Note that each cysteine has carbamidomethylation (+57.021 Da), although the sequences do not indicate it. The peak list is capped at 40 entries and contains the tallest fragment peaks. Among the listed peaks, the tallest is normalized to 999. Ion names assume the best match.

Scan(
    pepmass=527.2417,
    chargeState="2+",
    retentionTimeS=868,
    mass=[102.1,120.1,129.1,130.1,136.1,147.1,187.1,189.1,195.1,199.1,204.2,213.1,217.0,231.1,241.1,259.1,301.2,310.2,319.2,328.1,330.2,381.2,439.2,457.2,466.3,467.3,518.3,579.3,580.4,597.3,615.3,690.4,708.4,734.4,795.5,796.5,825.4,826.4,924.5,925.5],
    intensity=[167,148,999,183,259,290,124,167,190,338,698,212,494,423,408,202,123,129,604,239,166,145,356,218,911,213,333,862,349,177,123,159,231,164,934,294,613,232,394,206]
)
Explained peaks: [(102.1, "a1"), (120.1, "Imm-F"), (129.1, "y1-H2O"), (147.1, "y1"), (187.1, "y2-NH3"), (204.2, "y2"), (231.1, "a2"), (241.1, "b2-H2O"), (259.1, "b2"), (301.2, "y3-H2O"), (319.2, "y3"), (328.1, "b3-H2O"), (457.2, "b4-H2O"), (466.3, "y4"), (467.3, "y4 iso1"), (518.3, "precursor-H2O^2+"), (579.3, "y5"), (580.4, "y5 iso1"), (690.4, "y6-H2O"), (708.4, "y6"), (795.5, "y7"), (796.5, "y7 iso1"), (924.5, "y8"), (925.5, "y8 iso1")]
Rank 1: EESELFDGK
Confidence: 0.99
PTMs: none; Elemental formula: C45H68N10O19; Precursor mass error: +2.5 ppm; Bond coverage: 8 of 8; Taxon: Nitrosopumilus maritimus

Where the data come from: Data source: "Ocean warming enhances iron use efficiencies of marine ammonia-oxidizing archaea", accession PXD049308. The sample material stems from Nitrosopumilus maritimus SCM1. The sample: strain: SCM1; material: whole cells; medium: trace metal clean medium with 1 mM ammonia. The protease here was trypsin. Spectra from Orbitrap Fusion. Low-resolution MS/MS; allow 0.5 m/z on fragment masses.